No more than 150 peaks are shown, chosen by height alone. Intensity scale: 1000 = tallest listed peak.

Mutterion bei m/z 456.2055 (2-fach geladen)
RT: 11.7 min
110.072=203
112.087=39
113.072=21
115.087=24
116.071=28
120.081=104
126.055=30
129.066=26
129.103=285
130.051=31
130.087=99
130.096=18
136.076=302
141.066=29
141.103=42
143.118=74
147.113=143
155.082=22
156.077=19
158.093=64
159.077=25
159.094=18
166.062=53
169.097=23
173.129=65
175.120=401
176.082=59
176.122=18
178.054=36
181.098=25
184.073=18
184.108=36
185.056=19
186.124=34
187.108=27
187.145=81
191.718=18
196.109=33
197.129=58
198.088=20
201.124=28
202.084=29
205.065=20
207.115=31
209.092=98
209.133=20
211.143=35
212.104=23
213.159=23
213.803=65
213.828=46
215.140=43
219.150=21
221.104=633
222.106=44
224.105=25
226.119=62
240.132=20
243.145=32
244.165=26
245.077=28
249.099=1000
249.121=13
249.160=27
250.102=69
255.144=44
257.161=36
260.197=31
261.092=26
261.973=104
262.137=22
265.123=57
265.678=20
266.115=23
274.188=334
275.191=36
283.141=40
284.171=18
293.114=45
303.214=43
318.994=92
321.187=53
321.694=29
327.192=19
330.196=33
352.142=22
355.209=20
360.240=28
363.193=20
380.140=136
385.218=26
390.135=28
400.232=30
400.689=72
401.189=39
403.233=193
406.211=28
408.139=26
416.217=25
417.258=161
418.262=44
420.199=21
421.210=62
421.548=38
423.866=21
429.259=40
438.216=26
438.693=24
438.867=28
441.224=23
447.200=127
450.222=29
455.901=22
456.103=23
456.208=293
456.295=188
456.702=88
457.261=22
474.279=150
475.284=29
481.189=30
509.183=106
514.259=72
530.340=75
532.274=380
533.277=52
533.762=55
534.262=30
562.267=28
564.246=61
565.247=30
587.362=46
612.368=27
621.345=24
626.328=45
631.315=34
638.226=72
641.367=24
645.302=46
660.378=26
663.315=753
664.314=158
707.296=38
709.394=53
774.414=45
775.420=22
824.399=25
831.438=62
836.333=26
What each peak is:
mz,ion
175.12,y1 +R
274.19,y2 +V
403.23,y3 +E
532.27,y4 +E
663.32,y5 +M
400.69,y6^2 +H
249.10,b2 +[-17.0265]-QH
380.14,b3 +M
509.18,b4 +E
638.23,b5 +E
158.09,y1-17
257.16,y2-17
385.22,y3-18
514.26,y4-18
645.30,y5-18
221.10,a2
352.14,a3
481.19,a4
447.20,precursor-18^2
456.21,precursor^2
261.09,int(ME)
390.14,int(MEE)
110.07,immonium H
112.09,immonium R-17
176.12,y1+i
222.11,a2+i
250.10,b2+i
275.19,y2+i
401.19,y6^2+i
533.28,y4+i
664.31,y5+i
Top hit: [-17.0265]-QHMEEVR
Estimated confidence: very high
Formula: C37H58N12O13S; Error: -0.3 ppm; Explained intensity: 51%; Protein match: Apolipoprotein A-Ib (apoa1b, A0A0R4IKF0); Protein positions: 148-154; Taxon: Danio rerio; Order taken from the database: none

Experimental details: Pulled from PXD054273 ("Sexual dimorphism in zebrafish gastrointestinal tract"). The sample derives from Danio rerio. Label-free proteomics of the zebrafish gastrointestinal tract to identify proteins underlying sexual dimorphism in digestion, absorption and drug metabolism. Digestion was done with trypsin. Precursors were fragmented using HCD; instrument: Q Exactive HF.